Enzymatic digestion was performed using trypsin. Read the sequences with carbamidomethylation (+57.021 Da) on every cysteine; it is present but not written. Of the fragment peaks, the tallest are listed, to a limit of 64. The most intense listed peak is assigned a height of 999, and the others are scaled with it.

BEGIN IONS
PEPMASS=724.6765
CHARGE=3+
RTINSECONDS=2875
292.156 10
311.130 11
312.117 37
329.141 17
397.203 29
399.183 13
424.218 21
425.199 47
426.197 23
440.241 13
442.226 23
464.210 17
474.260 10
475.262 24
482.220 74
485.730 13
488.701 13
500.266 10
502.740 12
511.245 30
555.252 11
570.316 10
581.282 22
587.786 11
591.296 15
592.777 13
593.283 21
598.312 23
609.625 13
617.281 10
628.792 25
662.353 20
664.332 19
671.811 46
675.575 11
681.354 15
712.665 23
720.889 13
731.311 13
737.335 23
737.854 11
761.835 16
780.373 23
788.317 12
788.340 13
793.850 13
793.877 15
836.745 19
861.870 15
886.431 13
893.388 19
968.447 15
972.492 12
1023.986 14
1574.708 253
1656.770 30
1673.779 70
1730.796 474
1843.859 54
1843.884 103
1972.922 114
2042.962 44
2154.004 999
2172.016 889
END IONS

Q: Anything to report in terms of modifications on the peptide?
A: No, nothing to report.

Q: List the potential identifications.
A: QAELGVTMSAYKDTSDAWAK (near certain, 99%)

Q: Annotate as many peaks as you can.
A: p = 2172.016, y16 = 1730.796, y14 = 1574.708, y18 = 1972.922, y17 = 1843.884, b5-NH3 = 482.220, y15 = 1673.779, b4-NH3 = 425.199, y12++ = 671.811, b3-NH3 = 312.117, y15-NH3 = 1656.770, y9++ = 511.245, y4 = 475.262, y13++ = 737.335, b4 = 442.226, b6 = 598.312, b6-NH3 = 581.282, b4-H2O = 424.218, y8 = 893.388, b3 = 329.141, b7-H2O = 681.354, y10++ = 592.777, y9-NH3++ = 502.740, b3-H2O = 311.130, a6 = 570.316

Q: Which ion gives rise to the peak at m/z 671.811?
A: m/z 671.811: y12++, the last 12 residues (SAYKDTSDAWAK), charge 2+.

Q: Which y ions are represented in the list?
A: y4, y8, y9, y10, y12, y13, y14, y15, y16, y17 and y18.

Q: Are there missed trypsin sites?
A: 1; cleavage was missed after K12.